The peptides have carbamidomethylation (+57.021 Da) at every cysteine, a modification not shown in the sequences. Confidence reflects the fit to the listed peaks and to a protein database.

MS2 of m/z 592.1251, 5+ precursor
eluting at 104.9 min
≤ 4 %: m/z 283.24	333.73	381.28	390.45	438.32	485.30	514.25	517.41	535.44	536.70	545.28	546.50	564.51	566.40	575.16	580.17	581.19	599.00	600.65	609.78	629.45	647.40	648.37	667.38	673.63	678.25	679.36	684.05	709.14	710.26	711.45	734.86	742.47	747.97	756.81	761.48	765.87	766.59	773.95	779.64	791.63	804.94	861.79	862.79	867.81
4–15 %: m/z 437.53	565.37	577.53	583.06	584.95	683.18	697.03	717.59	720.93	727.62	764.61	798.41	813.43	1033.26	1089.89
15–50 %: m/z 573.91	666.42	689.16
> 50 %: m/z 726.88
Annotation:
mz,ion
565.37,y5
666.42,y6 +T
647.40,b5
862.79,b14^2
1033.26,b17^2 +PDE
689.16,b17^3
1089.89,b18^2 +L
726.88,b18^3
764.61,b19^3 +I
566.40,y5+i
667.38,y6+i
Match: ETIR[+10.0083]HPETDEIIIR[+10.0083]PDELITPEIAK[+8.0142] (probable)
Modified residues: a heavy SILAC label on R4, a heavy SILAC label on R14 and a heavy SILAC label on K25 | Share of listed intensity explained: 58% | Cleavages seen: 6 of 24 | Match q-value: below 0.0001 | Neutral mass: 2955.589 Da | Order not shown by the fragments: E1-H5, P6-R14, P15-E17, P21-K25

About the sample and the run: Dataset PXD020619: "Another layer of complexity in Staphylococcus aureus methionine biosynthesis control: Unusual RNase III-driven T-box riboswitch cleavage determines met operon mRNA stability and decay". Taxon: Staphylococcus aureus subsp. aureus str. Newman. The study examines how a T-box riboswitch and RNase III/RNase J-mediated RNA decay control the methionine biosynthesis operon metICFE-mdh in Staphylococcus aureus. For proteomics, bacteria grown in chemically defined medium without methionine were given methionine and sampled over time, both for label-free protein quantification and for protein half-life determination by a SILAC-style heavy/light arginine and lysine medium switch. The proteins had been digested by trypsin. Fragmentation method: CID. Expect fragment mass errors of up to 0.5 m/z.